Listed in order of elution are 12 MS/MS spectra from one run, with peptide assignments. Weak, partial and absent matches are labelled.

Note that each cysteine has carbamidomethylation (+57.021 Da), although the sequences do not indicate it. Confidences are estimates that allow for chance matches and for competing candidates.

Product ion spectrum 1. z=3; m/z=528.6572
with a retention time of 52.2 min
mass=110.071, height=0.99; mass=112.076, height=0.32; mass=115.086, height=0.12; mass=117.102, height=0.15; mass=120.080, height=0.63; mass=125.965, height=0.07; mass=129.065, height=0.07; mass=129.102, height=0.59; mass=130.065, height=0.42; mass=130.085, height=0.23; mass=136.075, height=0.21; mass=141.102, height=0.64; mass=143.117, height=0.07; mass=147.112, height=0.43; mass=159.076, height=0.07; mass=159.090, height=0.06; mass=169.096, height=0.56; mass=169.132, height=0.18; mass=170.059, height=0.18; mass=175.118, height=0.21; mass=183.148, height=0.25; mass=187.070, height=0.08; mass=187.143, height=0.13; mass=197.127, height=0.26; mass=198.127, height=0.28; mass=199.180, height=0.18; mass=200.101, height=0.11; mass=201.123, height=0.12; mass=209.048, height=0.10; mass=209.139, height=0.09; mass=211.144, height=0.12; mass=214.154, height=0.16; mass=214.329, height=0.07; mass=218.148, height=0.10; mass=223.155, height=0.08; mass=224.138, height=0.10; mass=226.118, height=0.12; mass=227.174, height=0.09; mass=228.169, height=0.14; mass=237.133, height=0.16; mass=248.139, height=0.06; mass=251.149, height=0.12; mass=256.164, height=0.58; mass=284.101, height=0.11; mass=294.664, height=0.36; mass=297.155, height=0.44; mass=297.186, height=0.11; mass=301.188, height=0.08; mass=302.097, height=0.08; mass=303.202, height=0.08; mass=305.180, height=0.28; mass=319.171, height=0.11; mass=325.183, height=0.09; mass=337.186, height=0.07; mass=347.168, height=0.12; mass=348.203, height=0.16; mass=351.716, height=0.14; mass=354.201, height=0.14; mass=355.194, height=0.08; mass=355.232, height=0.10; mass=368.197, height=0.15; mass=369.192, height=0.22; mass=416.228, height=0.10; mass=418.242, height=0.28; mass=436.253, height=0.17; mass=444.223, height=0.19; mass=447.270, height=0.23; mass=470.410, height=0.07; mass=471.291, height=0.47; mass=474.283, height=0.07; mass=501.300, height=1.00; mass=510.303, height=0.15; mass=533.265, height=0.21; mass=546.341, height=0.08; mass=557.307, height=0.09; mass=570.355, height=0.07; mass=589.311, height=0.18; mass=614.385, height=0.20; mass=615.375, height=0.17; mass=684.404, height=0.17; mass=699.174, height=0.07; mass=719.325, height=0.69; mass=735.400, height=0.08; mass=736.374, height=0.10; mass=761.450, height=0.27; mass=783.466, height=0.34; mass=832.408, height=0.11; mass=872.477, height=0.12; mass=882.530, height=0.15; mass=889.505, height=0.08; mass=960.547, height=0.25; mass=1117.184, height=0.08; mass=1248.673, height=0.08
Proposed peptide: VK(+27.99)VPIHVVGGVPAGVK - 0.90
Elemental formula: C74H126N20O18 | Share of listed intensity explained: 29% | Protein match: Large ribosomal subunit protein bL25 (rplY, A0A0K2G7Z5) | Location: 106-121
Marked peaks: H immonium = 110.071, y(1)-H2O = 129.102, y(1)-NH3 = 130.085, y(1) = 147.112, internal PAG = 226.118, a(2) = 228.169, b(2) = 256.164, y(3) = 303.202, internal GVPA = 325.183, internal PIH = 348.203, b(6)^2 = 351.716, b(3) = 355.232, internal VPIH = 447.270, y(5) = 471.291, y(11)^2 = 510.303, internal PIHVV = 546.341, y(6) = 570.355, y(13)^2 = 615.375, y(8) = 684.404, y(9) = 783.466, y(10) = 882.530

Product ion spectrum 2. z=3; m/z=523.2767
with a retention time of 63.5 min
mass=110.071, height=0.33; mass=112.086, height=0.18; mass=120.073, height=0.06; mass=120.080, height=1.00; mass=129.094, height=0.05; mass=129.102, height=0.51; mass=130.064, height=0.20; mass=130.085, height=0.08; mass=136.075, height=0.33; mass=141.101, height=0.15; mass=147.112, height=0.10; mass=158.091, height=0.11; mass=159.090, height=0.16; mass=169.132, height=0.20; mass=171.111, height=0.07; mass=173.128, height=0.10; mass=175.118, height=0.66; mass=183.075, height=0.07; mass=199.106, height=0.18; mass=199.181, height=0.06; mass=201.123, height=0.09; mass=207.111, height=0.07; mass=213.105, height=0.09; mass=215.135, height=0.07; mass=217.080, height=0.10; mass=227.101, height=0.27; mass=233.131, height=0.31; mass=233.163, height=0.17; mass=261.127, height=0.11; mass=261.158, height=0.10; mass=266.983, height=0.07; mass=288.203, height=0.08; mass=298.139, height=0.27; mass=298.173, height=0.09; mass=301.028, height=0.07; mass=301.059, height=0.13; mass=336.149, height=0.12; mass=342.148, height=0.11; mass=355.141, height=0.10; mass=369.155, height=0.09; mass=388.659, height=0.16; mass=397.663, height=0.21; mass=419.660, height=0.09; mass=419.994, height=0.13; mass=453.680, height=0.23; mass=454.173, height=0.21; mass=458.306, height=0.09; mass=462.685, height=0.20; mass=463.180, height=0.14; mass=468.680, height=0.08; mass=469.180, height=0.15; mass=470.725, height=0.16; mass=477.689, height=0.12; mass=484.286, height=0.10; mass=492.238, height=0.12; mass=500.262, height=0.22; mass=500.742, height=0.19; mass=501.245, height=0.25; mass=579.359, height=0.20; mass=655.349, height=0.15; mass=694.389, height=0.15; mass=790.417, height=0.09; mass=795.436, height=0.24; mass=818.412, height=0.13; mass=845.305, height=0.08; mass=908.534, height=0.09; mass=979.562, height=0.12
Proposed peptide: M(+15.99)ITPEALTDYIRK as its M+1 isotope - 0.95
Elemental formula: C69H115N17O22S | Share of listed intensity explained: 22% | Protein match: BolA-like protein (NITMOv2_4089, A0A0K2GHR8) | Location: 1-13
Marked peaks: R-NH3 immonium = 112.086, y(1)-H2O = 129.102, y(1)-NH3 = 130.085, Y immonium = 136.075, y(1) = 147.112, a(2) = 233.131, b(2) = 261.127, y(4) = 579.359, y(5) = 694.389, y(6) = 795.436, y(7) = 908.534, y(8) = 979.562

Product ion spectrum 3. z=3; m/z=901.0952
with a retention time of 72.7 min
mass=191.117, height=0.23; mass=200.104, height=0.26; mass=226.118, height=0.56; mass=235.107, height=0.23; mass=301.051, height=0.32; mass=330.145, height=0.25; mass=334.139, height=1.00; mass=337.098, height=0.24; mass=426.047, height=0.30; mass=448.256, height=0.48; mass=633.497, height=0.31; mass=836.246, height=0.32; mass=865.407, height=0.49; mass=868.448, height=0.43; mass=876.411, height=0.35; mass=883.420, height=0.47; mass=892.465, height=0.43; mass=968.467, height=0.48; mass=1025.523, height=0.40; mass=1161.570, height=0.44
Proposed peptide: AFDMWLEAGHYASRPPGEVHGPFK as its M+2 isotope - 0.60
Marked peaks: a(2) = 191.117, b(3) = 334.139, y(4) = 448.256, y(16)^2 = 868.448, y(18)^2 = 968.467

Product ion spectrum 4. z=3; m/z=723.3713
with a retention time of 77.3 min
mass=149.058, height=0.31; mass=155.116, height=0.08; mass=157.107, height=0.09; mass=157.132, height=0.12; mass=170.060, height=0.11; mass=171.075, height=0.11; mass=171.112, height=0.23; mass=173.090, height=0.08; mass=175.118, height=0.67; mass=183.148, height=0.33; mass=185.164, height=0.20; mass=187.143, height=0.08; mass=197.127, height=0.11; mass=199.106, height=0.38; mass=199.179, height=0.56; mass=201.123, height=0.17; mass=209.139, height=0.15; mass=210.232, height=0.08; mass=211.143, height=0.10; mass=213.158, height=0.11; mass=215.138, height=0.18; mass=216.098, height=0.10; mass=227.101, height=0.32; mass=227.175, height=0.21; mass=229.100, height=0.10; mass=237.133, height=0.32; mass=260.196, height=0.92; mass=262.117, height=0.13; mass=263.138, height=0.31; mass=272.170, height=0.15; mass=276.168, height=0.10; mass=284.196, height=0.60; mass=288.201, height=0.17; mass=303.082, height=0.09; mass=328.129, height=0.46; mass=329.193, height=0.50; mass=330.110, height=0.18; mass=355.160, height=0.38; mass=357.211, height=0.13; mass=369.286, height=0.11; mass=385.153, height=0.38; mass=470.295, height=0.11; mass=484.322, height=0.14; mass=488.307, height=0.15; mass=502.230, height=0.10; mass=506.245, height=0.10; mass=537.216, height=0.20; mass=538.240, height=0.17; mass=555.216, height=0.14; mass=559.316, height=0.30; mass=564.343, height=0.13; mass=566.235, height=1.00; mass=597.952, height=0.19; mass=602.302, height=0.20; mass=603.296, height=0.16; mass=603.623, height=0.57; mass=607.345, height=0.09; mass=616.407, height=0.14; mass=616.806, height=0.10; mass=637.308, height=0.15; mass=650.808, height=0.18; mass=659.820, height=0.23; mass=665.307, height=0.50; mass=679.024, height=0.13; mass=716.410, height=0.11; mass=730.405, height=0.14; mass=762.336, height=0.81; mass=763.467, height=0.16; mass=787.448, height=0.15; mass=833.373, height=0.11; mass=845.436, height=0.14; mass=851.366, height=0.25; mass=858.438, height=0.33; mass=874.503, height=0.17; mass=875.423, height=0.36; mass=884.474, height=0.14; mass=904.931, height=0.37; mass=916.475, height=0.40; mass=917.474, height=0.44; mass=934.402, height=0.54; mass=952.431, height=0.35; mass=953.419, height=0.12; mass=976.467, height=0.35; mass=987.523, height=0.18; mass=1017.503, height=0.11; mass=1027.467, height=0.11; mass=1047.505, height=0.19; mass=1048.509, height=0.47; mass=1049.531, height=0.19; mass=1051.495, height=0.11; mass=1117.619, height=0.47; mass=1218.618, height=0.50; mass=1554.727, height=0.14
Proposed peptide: MN(-17.03)TVHVGETVPEQFKLDLK - 0.70
Marked peaks: y(2) = 260.196, b(3) = 330.110, internal PEQ = 355.160, y(3)-H2O = 357.211, y(4)-H2O = 470.295, y(4) = 488.307, internal PEQF = 502.230, a(5) = 538.240, y(9)^2 = 559.316, b(5) = 566.235, y(5) = 616.407, a(6) = 637.308, b(6) = 665.307, y(6) = 763.467, b(8)-H2O = 833.373, b(8) = 851.366, y(7)-NH3 = 874.503, b(9)-H2O = 934.402, b(9) = 952.431, b(10) = 1051.495, y(9) = 1117.619

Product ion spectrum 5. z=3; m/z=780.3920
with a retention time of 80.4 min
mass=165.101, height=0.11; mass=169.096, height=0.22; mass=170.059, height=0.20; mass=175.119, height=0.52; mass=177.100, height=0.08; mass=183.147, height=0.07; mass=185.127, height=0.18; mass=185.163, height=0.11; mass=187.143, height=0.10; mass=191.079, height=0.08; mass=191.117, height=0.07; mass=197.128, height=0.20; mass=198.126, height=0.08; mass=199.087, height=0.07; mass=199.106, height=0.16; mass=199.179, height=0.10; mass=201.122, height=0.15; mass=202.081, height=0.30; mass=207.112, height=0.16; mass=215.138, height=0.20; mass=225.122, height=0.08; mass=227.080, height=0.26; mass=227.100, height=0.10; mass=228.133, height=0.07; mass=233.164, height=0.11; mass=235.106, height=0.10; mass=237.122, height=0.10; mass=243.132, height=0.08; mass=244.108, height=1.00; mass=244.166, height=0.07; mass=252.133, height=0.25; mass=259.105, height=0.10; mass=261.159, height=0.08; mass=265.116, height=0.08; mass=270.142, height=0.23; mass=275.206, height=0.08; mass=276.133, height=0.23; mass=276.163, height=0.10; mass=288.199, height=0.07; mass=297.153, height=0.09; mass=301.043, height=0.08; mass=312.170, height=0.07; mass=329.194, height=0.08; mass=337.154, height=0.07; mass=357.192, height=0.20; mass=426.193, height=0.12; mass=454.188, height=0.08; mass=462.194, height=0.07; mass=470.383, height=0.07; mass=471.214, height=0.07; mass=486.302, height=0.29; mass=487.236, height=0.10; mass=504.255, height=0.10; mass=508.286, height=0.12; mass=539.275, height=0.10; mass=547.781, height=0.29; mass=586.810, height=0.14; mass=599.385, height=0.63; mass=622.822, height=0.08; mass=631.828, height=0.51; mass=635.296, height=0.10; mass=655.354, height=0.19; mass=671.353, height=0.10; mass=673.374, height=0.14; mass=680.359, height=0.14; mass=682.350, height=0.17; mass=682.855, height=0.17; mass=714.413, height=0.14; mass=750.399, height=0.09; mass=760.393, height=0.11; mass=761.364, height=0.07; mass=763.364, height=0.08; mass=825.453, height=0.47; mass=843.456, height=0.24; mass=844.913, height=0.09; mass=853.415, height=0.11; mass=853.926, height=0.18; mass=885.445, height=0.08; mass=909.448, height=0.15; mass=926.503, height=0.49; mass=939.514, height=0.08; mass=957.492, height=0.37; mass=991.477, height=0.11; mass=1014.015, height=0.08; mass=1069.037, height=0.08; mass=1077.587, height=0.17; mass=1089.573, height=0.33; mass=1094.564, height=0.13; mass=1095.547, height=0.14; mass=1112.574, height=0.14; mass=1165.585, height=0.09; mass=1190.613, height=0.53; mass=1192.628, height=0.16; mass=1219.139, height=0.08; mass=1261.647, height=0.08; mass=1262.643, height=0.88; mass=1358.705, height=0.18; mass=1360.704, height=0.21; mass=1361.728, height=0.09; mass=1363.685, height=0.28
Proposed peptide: WGIFQADGVTPAHNEDLPLTR as its M+2 isotope - 0.98
Elemental formula: C105H157N29O32 | Share of listed intensity explained: 53% | Protein match: histidine kinase (NITMOv2_2688, A0A0K2GDR7) | Location: 584-604
Marked peaks: internal PA = 169.096, y(1) = 175.119, internal LT-CO = 187.143, internal LT-H2O = 197.128, internal TP = 199.106, internal VT = 201.122, internal LT = 215.138, internal IF-CO = 233.164, b(2) = 244.108, internal TPA-H2O = 252.133, internal IF = 261.159, internal TPA = 270.142, internal FQ = 276.133, y(2) = 276.163, a(3) = 329.194, b(3) = 357.192, internal FQAD = 462.194, y(4) = 486.302, b(4) = 504.255, y(9)-NH3^2 = 539.275, y(9)^2 = 547.781, y(5) = 599.385, y(11)-H2O^2 = 622.822, y(11)^2 = 631.828, y(12)^2 = 682.350, y(12)^2 M+1 = 682.855, y(6) = 714.413, y(14)^2 = 760.393, y(7)-H2O = 825.453, y(7) = 843.456, y(16)-NH3^2 = 844.913, y(16)^2 = 853.415, y(8) = 957.492, y(9) = 1094.564, y(10) = 1165.585, y(11) = 1262.643, y(12) = 1363.685

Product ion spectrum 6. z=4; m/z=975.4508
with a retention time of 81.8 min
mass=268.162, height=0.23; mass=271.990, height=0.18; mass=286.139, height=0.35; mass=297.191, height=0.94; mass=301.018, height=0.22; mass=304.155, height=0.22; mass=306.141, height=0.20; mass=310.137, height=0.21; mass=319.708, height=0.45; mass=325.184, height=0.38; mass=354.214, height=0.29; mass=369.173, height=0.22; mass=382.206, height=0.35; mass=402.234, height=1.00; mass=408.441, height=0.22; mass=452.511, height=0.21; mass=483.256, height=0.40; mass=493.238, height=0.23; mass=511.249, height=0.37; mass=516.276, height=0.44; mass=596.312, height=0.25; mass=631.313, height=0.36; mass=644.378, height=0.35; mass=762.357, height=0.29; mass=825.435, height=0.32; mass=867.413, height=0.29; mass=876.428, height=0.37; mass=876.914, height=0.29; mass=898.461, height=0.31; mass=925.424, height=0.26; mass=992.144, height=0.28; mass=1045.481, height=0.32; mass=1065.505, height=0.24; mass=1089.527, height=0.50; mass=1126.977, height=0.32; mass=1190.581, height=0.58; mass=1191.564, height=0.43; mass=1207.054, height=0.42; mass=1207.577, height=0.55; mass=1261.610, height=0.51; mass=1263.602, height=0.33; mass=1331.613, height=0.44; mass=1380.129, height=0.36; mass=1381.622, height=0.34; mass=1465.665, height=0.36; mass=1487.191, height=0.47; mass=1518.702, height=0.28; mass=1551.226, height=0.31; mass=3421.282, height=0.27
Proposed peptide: GGPLGEGEVEGGVVSCPWHGWQFN(+0.98)VATGECVKNPSAK as its M+1 isotope - 0.55; GGPLGEGEVEGGVVSCPWHGWQ(+0.98)FNVATGECVKNPSAK as its M+1 isotope - 0.15; GGPLGEGEVEGGVVSCPWHGWQFNVATGECVKNPSAK as its M+2 isotope - 0.15
Protein match: Dioxygenase, ferredoxin subunit (NITMOv2_2064, A0A0K2GC00) | Location: 48-84
Marked peaks under the best match: internal GEV = 286.139, a(4) = 297.191, b(4) = 325.184, a(5) = 354.214, b(5) = 382.206, y(4) = 402.234, a(6) = 483.256, b(6)-H2O = 493.238, b(6) = 511.249, y(5) = 516.276, y(12)^2 = 631.313, y(6) = 644.378, y(16)-NH3^2 = 867.413, b(10) = 925.424, y(10) = 1089.527, y(11) = 1190.581, y(21)^2 = 1207.577, y(12) = 1261.610, y(27)^2 = 1487.191

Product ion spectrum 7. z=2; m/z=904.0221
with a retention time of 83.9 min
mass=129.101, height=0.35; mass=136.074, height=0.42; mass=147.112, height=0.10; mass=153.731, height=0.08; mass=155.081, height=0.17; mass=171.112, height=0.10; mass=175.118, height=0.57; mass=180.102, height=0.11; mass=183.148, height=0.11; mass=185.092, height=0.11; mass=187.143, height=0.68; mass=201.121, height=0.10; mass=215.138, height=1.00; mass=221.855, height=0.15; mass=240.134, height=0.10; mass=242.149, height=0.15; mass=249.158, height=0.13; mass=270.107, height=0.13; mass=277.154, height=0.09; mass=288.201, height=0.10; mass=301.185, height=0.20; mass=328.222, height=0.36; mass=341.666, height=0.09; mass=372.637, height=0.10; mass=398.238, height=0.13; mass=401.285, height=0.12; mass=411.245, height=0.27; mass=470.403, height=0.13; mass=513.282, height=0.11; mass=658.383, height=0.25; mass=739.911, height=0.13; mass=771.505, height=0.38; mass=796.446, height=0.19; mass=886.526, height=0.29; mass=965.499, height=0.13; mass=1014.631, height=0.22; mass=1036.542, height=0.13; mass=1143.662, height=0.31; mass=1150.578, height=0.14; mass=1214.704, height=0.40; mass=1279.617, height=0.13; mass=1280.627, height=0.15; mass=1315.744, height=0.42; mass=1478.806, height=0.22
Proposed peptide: TLLYTAEKDTVAVLIR as its M+1 isotope - 0.99
Elemental formula: C82H140N20O25 | Share of listed intensity explained: 66% | Protein match: Proline--tRNA ligase (proS, A0A0K2GAC6) | Location: 280-295
Marked peaks: Y immonium = 136.074, internal VA = 171.112, y(1) = 175.118, a(2) = 187.143, internal TV = 201.121, b(2) = 215.138, internal LY-CO = 249.158, internal LY = 277.154, y(2) = 288.201, b(3) = 328.222, y(3) = 401.285, y(12)^2 = 658.383, y(13)^2 = 739.911, y(7) = 771.505, y(14)^2 = 796.446, y(8) = 886.526, y(9) = 1014.631, y(10) = 1143.662, y(11) = 1214.704, y(12) = 1315.744, y(13) = 1478.806

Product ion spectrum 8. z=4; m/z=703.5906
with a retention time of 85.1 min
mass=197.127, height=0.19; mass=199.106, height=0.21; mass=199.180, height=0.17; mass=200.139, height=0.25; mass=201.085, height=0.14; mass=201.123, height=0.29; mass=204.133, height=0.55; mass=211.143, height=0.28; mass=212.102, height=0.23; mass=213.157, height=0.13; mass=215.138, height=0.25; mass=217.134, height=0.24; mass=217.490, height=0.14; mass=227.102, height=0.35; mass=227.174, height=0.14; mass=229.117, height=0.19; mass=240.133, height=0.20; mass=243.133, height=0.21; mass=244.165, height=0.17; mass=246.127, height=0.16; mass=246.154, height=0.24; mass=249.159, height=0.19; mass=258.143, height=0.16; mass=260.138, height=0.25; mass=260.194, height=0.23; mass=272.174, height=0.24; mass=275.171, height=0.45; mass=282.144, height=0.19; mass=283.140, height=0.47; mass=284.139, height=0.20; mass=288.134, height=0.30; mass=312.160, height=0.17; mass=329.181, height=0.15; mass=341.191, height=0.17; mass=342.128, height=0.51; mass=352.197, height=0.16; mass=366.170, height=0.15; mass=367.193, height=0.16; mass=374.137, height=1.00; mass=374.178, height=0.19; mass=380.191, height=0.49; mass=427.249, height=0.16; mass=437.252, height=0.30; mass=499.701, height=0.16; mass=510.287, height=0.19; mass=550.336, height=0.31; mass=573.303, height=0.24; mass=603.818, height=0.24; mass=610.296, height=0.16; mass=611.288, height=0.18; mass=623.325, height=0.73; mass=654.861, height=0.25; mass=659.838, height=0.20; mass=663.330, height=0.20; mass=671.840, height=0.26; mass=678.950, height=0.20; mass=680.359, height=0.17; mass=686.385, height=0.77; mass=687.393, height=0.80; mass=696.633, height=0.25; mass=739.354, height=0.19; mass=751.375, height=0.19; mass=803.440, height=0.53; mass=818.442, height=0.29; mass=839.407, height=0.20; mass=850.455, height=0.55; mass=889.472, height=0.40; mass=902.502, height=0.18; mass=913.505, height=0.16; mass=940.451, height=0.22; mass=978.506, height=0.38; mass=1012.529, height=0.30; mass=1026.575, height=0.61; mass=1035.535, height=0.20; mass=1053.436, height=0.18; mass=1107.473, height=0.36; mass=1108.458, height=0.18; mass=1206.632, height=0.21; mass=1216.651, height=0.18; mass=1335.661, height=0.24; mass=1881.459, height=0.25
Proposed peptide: KMLEALPEDCTWEDIQYHIYVR as its M+2 isotope - 0.90
Elemental formula: C126H189N31O38S2 | Share of listed intensity explained: 22% | Protein match: Uncharacterized protein (NITMOv2_1311, A0A0K2GA38) | Location: 12-33
Marked peaks: b(2) = 260.138, internal PED = 342.128, y(3) = 437.252, y(4) = 550.336, b(5) = 573.303, y(9)^2 = 603.818, y(10)-NH3^2 = 659.838, b(6) = 686.385, y(5) = 687.393, y(6) = 850.455, y(7) = 978.506, y(9) = 1206.632, y(10) = 1335.661

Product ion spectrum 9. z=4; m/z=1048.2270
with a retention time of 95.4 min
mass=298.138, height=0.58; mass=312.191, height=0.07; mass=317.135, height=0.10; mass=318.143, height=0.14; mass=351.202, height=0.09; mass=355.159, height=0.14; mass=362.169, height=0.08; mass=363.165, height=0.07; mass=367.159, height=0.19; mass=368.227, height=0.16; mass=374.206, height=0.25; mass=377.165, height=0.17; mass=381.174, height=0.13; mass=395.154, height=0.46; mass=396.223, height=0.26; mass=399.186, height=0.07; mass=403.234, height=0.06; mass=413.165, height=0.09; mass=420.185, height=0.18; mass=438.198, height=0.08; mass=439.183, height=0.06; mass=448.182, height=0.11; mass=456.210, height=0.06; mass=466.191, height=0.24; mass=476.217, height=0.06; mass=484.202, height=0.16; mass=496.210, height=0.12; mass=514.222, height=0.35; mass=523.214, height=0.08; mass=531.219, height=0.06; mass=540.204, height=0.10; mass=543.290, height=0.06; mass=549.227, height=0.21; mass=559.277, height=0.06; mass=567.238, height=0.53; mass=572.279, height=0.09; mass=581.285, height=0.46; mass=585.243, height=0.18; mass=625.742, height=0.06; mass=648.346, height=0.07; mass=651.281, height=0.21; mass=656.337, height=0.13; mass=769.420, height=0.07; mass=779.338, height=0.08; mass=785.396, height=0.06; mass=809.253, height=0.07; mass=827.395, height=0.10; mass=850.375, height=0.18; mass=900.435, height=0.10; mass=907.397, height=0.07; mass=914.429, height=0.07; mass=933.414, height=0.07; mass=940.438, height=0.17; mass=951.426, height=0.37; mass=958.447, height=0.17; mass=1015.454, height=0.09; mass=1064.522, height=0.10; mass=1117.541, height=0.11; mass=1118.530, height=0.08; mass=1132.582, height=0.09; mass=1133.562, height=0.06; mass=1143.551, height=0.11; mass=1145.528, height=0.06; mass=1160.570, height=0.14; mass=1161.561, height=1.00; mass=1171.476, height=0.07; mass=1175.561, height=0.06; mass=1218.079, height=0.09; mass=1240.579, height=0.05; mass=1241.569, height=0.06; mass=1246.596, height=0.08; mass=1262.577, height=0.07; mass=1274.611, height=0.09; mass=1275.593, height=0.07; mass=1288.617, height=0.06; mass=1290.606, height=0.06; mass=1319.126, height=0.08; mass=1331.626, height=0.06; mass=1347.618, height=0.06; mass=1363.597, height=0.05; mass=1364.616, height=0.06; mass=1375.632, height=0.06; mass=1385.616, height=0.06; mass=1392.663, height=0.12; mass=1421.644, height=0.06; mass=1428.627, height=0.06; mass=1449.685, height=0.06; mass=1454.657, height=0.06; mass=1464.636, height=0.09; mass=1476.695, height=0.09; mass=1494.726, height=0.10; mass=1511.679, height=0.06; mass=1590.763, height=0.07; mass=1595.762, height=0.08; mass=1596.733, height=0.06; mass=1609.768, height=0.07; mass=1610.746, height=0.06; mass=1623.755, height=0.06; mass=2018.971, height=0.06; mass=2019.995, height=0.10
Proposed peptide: not identified

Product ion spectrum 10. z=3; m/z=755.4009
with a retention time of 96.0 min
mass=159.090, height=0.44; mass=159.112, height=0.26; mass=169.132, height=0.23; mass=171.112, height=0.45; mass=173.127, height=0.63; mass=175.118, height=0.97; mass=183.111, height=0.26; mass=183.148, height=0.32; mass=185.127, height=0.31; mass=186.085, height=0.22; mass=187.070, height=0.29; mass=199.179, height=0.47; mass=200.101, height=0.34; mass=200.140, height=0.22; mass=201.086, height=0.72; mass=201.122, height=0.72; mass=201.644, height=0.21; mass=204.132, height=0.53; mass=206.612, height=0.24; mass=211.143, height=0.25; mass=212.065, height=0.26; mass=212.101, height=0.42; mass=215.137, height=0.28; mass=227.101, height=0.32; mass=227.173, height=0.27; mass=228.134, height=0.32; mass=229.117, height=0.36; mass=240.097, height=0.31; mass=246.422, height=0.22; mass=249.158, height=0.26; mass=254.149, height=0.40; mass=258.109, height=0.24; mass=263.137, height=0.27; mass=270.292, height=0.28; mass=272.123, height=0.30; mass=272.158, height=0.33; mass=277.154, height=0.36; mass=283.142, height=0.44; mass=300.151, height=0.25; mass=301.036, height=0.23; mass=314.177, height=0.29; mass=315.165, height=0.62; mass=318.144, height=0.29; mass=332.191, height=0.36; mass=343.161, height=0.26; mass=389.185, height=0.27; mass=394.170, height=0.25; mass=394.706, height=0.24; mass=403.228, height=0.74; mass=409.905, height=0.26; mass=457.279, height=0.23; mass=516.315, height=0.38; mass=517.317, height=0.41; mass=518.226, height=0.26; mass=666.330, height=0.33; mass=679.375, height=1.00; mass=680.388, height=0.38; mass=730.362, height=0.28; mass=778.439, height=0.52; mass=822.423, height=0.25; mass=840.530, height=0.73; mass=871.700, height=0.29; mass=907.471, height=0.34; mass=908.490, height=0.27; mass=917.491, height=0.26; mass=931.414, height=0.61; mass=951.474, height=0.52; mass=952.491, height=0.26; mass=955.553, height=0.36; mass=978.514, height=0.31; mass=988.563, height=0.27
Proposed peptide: LKPGYAEALNDLAEVYLAQGK as its M+1 isotope - 0.85
Elemental formula: C103H163N25O32 | Share of listed intensity explained: 21% | Protein match: Uncharacterized protein (NITMOv2_0555, A0A0K2G7P9) | Location: 98-118
Marked peaks: y(2) = 204.132, y(3)-H2O = 314.177, y(3)-NH3 = 315.165, y(3) = 332.191, y(4) = 403.228, y(5) = 516.315, y(5) M+1 = 517.317, y(6) = 679.375, y(7) = 778.439, y(8) = 907.471, y(9) = 978.514

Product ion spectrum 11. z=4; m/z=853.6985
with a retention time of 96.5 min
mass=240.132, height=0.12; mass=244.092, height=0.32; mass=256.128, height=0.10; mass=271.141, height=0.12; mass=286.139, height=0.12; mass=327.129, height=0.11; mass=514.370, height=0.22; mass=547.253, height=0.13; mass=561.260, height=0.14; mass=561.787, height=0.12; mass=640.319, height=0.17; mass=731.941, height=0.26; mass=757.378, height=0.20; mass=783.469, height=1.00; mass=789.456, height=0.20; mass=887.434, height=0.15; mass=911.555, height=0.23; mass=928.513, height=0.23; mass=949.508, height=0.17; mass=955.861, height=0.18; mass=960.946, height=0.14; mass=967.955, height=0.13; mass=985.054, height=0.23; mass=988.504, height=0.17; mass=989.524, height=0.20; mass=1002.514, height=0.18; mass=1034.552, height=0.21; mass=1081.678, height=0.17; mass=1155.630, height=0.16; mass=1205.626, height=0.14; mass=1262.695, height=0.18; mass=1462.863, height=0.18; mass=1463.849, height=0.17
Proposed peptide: FGVNEGEGVLVNEVFDKDPAAAAGIKPGDIIIR as its M+1 isotope - 0.70; FGVN(+0.98)EGEGVLVNEVFDKDPAAAAGIKPGDIIIR - 0.15; FGVNEGEGVLVN(+0.98)EVFDKDPAAAAGIKPGDIIIR - 0.05
Protein match: Putative periplasmic serine endoprotease DegP-like (NITMOv2_2058, A0A0K2GC01) | Location: 277-309
Marked peaks under the best match: internal GEG = 244.092, internal GVN = 271.141, internal EGV = 286.139, y(4) = 514.370, b(5) = 547.253, y(15)^2 = 731.941, y(7) = 783.469, y(16)^2 = 789.456, y(8) = 911.555, y(10) = 1081.678, y(22)^2 = 1155.630, y(15) = 1462.863

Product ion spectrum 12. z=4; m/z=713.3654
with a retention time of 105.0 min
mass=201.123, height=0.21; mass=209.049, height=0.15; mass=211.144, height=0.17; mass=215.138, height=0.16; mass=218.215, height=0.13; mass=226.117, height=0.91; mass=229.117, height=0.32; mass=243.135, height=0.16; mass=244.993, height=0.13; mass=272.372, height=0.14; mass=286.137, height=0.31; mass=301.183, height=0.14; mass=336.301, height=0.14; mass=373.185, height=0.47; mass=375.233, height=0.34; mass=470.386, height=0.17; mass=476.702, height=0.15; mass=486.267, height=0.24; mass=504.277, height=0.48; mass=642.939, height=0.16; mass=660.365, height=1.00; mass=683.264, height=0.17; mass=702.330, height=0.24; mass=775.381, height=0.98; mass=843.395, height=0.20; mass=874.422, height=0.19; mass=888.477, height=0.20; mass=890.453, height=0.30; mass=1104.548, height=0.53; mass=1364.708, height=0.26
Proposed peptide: GTGISSDIESTIVPQFLSEIDGVESLR as its M+1 isotope - 0.90
Elemental formula: C123H201N31O46 | Share of listed intensity explained: 61% | Protein match: Proteasome-associated ATPase (arc, A0A0K2GG68) | Location: 364-390
Marked peaks: internal IS = 201.123, internal TI = 215.138, internal PQ = 226.117, internal DI = 229.117, internal IE = 243.135, internal IDG = 286.137, internal PQF = 373.185, y(3) = 375.233, y(4)-H2O = 486.267, y(4) = 504.277, y(6) = 660.365, y(8) = 888.477, y(10) = 1104.548, y(12) = 1364.708

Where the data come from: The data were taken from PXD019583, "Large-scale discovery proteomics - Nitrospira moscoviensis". Species of origin: Nitrospira moscoviensis. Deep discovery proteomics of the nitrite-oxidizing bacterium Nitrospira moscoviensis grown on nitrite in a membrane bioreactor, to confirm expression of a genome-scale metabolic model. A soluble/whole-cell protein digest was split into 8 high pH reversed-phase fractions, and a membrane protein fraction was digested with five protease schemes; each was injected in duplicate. Sample details: run type: fraction series; strain: M-1; genome: NZ_CP011801.1; material: cells; medium: NOB mineral salts medium with nitrite; setting: membrane bioreactor, steady state; extract: soluble protein fraction, high pH reversed-phase fractionated; fraction: high pH fraction 6. Digestion protease: trypsin. Run on Q Exactive.